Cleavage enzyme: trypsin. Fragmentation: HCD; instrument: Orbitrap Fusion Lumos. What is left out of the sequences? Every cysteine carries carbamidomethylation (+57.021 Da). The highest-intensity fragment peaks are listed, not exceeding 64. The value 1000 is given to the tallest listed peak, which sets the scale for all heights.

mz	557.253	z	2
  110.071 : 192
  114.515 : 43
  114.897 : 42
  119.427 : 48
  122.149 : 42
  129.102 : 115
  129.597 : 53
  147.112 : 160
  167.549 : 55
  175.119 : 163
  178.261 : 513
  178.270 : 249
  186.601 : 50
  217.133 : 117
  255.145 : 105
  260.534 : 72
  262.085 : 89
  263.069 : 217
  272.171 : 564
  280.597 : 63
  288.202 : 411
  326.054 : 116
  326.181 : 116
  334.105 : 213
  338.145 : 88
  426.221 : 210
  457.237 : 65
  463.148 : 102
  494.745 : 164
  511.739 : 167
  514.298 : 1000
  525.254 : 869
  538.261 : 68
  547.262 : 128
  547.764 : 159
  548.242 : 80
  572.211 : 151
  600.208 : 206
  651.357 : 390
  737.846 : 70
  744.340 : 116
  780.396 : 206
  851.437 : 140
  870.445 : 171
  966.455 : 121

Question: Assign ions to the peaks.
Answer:
y1: 175.119
y2: 288.202
y4: 514.298
y5: 651.357
y5^2+: 326.181
y6: 780.396
y7: 851.437
y7^2+: 426.221
y8: 966.455
b2: 263.069
b3: 334.105
b4: 463.148
b5: 600.208
a5: 572.211
precursor-CH4SO^2+: 525.254
precursor-H2O^2+: 548.242
internal AEH: 338.145
Imm-H: 110.071

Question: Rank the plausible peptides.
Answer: M[Oxidation]DAEHPELR
Match probability: 0.99

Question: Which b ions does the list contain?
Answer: b2, b3, b4 and b5.